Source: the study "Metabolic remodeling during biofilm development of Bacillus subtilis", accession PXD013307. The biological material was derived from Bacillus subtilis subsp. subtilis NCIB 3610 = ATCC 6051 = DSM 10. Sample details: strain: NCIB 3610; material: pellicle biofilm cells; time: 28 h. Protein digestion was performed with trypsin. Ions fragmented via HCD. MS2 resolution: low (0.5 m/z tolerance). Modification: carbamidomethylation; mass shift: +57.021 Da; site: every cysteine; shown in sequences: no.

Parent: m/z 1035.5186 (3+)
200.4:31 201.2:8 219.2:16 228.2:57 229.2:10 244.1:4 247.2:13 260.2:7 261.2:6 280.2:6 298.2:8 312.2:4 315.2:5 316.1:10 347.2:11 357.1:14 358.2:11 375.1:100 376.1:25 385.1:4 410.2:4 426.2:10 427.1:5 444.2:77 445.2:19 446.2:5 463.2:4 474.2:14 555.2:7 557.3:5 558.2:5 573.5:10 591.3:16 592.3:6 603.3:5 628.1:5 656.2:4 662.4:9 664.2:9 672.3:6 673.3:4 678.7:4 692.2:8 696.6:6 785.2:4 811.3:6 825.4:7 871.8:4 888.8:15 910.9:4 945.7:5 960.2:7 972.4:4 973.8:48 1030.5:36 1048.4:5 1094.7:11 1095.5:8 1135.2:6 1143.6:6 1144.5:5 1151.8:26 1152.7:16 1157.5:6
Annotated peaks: 260.2 = y2; 347.2 = y3; 444.2 = y4; 591.3 = y5; 662.4 = y6; 825.4 = y7; 972.4 = y8; 1157.5 = y11; 888.8 = y16(2+); 973.8 = y18(2+); 1030.5 = y19(2+); 1094.7 = y20(2+); 1151.8 = y21(2+); 228.2 = b2; 375.1 = b3; 474.2 = b4; 603.3 = b5; 426.2 = y4-H2O; 357.1 = b3-H2O; 672.3 = b6-H2O; 376.1 = b3 isotope; 445.2 = y4 isotope; 592.3 = y5 isotope
Proposed sequence: NLFVESLNEIGLSCHHPGGAFYAFPSIK (99%)
Elemental formula: C143H210N36O40S
Calculated mass: 3103.5226 Da
Cleavages seen: 17 of 27
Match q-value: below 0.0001
Protein: Putative aminotransferase YugH (yugH, Q795M6)
Precursor neutral mass: 3103.534 Da